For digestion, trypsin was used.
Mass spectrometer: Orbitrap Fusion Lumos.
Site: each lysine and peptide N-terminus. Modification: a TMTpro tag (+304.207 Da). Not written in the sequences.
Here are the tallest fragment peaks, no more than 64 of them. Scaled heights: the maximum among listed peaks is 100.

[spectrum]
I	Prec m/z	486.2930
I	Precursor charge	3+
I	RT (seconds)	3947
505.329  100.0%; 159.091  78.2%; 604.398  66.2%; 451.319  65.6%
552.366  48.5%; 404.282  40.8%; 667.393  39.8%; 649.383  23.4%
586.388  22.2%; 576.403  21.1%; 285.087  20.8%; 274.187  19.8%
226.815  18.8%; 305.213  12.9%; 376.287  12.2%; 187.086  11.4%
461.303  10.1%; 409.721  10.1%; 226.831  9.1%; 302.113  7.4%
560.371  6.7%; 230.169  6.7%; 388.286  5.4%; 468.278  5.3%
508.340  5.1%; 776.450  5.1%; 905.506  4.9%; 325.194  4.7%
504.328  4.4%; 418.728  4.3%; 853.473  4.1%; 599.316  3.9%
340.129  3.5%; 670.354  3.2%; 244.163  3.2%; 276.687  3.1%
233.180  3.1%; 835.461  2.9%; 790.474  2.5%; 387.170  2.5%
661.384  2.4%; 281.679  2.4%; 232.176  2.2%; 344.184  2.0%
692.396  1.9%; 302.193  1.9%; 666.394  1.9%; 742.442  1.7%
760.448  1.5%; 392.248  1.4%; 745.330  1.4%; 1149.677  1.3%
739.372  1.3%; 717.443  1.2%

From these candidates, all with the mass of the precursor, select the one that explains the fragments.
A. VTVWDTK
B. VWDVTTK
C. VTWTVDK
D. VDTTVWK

The answer is VTVWDTK, option A.

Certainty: very strong
Marked peaks: y1 +K (451.32) | y2 +T (552.37) | y2^2 (276.69) | y3 +D (667.39) | y4 +W (853.47) | b1 +V (404.28) | b2 +T (505.33) | b3 +V (604.40) | b4 +W (790.47) | b5 +D (905.51) | y3-H2O (649.38) | y3-H2O^2 (325.19) | y4-H2O (835.46) | y4-NH3^2 (418.73) | b3-H2O (586.39) | a1 (376.29) | a3 (576.40) | WD internal (302.11) | imm W (159.09) | cleaved tag (305.21)